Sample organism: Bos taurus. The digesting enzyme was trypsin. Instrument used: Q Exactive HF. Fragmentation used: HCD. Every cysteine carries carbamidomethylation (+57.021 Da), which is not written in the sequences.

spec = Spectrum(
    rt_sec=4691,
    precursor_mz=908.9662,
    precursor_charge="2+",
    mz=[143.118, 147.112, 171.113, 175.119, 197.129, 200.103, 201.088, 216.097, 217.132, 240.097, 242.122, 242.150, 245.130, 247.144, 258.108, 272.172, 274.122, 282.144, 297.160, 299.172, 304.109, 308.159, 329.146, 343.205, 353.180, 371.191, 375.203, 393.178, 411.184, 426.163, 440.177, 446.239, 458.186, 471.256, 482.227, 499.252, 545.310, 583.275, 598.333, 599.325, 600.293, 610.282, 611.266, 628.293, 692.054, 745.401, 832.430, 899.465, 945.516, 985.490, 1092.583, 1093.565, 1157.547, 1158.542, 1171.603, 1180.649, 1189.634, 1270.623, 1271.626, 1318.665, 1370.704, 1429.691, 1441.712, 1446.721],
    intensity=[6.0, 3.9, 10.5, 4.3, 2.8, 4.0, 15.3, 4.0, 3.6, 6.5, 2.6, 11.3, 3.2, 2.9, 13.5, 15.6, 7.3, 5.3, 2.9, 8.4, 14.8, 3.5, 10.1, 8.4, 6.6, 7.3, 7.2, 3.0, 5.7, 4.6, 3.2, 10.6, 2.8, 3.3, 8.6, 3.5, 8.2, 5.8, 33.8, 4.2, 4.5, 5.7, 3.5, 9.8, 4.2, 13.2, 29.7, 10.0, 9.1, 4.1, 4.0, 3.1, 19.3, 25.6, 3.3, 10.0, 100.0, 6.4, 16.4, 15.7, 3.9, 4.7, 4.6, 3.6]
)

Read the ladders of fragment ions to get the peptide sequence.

In neutral form, the 2+ precursor at m/z 908.9662 has a mass of 1815.918 Da.

The y ladder begins at 19.018 (water plus a proton) and is read from the C-terminus:
y1 175.119: +156.101 = R
y2 272.172: +97.053 = P
y3 343.205: +71.033 = A
y 598.333: +255.128 = residues not identified by this step
y 745.401: +147.068 = F
y 832.430: +87.029 = S
y 945.516: +113.086 = L/I
y 1092.583: +147.067 = F
y 1189.634: +97.051 = P
y 1318.665: +129.031 = E
y 1446.721: +128.056 = Q
Subtracting the last y ion from MH+: 370.20 = residues not identified by this step

b ladder as read from the N-terminus, with a proton (1.007) as the base:
b2 171.113: +170.106 = a gap that could be A + V, or G + L/I
b3 242.150: +71.037 = A
b4 371.191: +129.041 = E
b5 499.252: +128.061 = Q
b6 628.293: +129.041 = E
b 985.490: +357.197 = residues not identified by this step

The steps fix [170.106 Da]AEQEPFLSF[255.128 Da]APR, where a mass stands for residues that they leave open. L is written for L/I.

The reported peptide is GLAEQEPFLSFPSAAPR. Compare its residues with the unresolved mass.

170.106 = GL (calculated 170.106)
255.128 = PSA (calculated 255.122)
The peptide's calculated mass is 1815.916 Da.

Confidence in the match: firm
Identified fragments:
ion	m/z
a2	143.118
b2	171.113
y1	175.119
int(AE)	201.088
int(PF-CO)	217.132
int(EQ-H2O)	240.097
b3	242.150
int(PF)	245.130
int(EQ)	258.108
y2	272.172
int(AEQ)	329.146
y3	343.205
b4-H2O	353.180
b4	371.191
int(AEQE)	458.186
a5	471.256
b5-NH3	482.227
b5	499.252
y6	598.333
b6-H2O	610.282
b6-NH3	611.266
b6	628.293
y7	745.401
y8	832.430
y9	945.516
b9	985.490
y10	1092.583
y11-H2O	1171.603
y11	1189.634
y12	1318.665
y13-NH3	1429.691
y13	1446.721